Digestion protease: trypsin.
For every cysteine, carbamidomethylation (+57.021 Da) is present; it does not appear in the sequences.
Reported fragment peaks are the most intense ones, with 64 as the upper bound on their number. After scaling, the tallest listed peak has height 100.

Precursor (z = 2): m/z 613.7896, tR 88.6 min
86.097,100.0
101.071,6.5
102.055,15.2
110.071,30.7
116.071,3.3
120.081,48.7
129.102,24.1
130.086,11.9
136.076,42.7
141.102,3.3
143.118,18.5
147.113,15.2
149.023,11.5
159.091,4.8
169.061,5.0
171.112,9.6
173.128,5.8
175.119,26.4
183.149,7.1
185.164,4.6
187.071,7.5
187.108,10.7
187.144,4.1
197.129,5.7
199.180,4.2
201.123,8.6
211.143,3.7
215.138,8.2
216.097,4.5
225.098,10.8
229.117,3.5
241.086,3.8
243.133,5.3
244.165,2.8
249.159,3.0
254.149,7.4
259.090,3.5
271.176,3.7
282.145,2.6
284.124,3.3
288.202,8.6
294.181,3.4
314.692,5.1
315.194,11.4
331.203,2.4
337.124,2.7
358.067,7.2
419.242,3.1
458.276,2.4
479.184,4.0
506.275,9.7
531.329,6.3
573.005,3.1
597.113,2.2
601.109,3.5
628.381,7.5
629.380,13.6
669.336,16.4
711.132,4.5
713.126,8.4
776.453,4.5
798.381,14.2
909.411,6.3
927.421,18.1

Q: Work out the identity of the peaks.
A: 175.119: y1 +R, 288.202: y2 +L, 419.242: y3 +M, 506.275: y4 +S, 669.336: y5 +Y, 798.381: y6 +E, 927.421: y7 +E, 187.071: b2 +EG, 271.176: y2-NH3, 909.411: y7-H2O, 169.061: b2-H2O, 282.145: b3-H2O, 102.055: a1, 143.118: GI-CO internal, 171.112: GI internal, 215.138: IE-CO internal, 243.133: IE internal, 259.090: EE internal, 86.097: imm(L/I), 136.076: imm(Y)

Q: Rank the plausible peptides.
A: EGIEEYSMLR (99%)

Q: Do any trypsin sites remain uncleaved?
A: None.